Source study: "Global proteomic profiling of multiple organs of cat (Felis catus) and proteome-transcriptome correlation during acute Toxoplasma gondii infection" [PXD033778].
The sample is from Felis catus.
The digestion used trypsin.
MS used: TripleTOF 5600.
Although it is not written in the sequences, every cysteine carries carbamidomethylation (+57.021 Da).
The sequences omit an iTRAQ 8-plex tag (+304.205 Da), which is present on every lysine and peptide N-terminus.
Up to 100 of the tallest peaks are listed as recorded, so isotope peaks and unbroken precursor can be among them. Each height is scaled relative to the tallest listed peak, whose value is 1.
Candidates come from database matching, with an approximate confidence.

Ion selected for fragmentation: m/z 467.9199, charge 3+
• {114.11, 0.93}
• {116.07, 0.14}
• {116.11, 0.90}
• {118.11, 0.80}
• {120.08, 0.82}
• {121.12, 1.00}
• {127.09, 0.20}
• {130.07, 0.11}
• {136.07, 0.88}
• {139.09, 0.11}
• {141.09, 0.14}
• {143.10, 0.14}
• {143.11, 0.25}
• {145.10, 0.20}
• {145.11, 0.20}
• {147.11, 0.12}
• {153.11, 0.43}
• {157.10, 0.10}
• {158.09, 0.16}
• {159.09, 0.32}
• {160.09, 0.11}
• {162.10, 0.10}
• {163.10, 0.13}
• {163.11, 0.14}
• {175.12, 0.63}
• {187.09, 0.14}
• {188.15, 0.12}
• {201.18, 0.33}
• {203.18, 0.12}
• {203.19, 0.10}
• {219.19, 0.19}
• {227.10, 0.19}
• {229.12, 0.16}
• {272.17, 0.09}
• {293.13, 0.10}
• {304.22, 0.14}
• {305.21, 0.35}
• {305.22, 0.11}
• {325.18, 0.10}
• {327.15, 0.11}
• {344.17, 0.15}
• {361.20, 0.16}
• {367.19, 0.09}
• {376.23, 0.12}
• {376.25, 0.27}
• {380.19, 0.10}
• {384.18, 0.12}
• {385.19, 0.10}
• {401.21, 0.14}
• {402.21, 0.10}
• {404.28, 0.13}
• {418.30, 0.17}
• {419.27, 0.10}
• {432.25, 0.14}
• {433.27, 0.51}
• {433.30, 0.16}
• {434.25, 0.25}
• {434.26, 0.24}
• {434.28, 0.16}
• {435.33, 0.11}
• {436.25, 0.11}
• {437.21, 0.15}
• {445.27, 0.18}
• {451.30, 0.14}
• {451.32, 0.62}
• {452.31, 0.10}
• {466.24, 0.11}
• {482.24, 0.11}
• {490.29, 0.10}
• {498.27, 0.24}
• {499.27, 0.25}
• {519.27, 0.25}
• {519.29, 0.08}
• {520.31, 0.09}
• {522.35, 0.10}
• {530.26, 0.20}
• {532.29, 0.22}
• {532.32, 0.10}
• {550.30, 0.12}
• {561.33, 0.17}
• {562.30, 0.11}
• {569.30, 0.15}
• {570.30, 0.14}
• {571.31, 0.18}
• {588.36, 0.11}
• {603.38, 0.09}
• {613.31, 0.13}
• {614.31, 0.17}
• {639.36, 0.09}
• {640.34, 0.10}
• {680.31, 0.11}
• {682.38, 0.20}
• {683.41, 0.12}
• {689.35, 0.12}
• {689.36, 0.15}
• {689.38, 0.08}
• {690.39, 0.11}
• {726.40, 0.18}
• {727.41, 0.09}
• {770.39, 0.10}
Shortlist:
#1 ASSYGLSAWR (confidence 0.98)
Modifications: only the fixed ones | Elemental formula: C56[13C]7H96N17[15N]O18 | Monoisotopic mass: 1400.7355 Da | Error: +1.7 ppm | Explained intensity: 33% | Neutral mass: 1400.738 Da | Stretches of unproven order: S2-Y4, S7-A8
Marked peaks: reporter 121.12 | reporter 114.11 | reporter 116.11 | imm Y 136.07 | reporter 118.11 | y1 175.12 | imm W 159.09 | b1 376.25 | y4 519.27 | b2-H2O 445.27 | y1-NH3 158.09 | y2 361.20 | y2-NH3 344.17 | b5 770.39 | y6 689.38